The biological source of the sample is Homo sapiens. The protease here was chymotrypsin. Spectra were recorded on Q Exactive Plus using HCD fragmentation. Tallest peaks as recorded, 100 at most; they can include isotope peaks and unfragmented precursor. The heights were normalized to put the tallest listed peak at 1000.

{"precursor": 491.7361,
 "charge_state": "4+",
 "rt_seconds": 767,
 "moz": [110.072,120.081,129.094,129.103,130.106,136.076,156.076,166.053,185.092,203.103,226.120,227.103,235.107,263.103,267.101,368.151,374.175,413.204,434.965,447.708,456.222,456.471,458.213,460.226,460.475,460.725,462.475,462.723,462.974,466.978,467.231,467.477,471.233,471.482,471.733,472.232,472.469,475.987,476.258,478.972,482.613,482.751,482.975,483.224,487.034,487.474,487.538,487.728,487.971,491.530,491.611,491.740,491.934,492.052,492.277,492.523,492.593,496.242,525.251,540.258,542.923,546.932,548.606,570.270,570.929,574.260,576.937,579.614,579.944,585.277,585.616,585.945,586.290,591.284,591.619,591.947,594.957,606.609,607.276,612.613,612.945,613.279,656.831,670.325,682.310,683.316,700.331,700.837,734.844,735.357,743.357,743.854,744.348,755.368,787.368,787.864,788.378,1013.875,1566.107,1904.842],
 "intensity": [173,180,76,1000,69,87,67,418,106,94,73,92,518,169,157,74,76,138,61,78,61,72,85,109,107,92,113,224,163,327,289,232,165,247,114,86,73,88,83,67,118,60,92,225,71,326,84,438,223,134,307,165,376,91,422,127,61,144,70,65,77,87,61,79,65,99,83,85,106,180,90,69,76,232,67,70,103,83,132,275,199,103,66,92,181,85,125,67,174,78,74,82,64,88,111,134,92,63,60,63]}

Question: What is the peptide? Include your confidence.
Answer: KDFSSSKRMNTGEKTTM[Oxidation] (prob. 99%)

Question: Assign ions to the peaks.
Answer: immonium F (120.08) | y1 (166.05) | y2-CH4SO (203.10) | b2-H2O (226.12) | b2-NH3 (227.10) | y2 (267.10) | y3 (368.15) | b3-NH3 (374.18) | b4-H2O (460.23) | y12 3+ (467.23) | precursor-NH3 4+ (487.47) | precursor-NH3 4+ 13C (487.73) | y4 (496.24) | y14 3+ (525.25) | y15 3+ (574.26) | b10 2+ (591.28) | y5-H2O (607.28) | y16 3+ (612.61) | y16 3+ 13C (612.95) | y16 3+ 13C2 (613.28) | y11 2+ (656.83) | b12 2+ (670.33) | y6 (682.31) | y6 13C (683.32) | y12 2+ (700.33) | y12 2+ 13C (700.84) | b13 2+ (734.84) | y13 2+ (743.85) | y14-CH4SO 2+ (755.37) | y14 2+ (787.37) | y14 2+ 13C (787.86)

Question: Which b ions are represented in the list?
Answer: b10, b12 and b13.

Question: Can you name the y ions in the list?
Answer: y1, y2, y3, y4, y6, y11, y12, y13, y14, y15 and y16.

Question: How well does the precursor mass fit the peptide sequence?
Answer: A theoretical m/z of 491.7358 puts the error at +0.7 ppm.

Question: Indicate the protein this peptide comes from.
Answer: Syntaxin-binding protein 1 (STXBP1, P61764), residues 308 to 324.